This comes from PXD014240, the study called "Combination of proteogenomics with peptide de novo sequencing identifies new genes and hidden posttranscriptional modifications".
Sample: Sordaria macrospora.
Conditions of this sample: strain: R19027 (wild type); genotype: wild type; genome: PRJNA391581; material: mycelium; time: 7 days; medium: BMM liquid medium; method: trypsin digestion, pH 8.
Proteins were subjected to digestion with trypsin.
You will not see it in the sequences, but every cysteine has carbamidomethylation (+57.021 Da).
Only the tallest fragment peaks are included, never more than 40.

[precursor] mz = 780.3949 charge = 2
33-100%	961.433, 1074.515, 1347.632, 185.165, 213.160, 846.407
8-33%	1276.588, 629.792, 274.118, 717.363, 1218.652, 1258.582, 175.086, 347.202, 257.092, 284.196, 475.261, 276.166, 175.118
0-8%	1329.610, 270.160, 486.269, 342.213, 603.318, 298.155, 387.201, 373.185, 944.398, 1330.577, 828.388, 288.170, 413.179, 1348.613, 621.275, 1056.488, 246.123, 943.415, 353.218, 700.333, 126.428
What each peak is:
- 175.118: y1
- 276.166: y2
- 347.202: y3
- 475.261: y4
- 603.318: y5
- 717.363: y6
- 846.407: y7
- 961.433: y8
- 1074.515: y9
- 1276.588: y10
- 1347.632: y11
- 213.160: b2
- 284.196: b3
- 486.269: b4
- 700.333: y6-NH3
- 828.388: y7-H2O
- 943.415: y8-H2O
- 944.398: y8-NH3
- 1258.582: y10-H2O
- 629.792: y10-H2O++
- 1329.610: y11-H2O
- 185.165: a2
- 246.123: internal-AW[+15.9949]-CO
- 274.118: internal-AW[+15.9949]
- 373.185: internal-VAW[+15.9949]
- 387.201: internal-AW[+15.9949]L
Top candidate: IVAW[+15.9949]LDENQQATR (good)
PTMs: oxidation on W4
Precursor error: +0.8 ppm
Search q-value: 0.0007
Protein: Heat shock protein 70 (SMACR_08900, A0A8S8ZGZ7)
Residues: 576-588
Taxon: Sordaria macrospora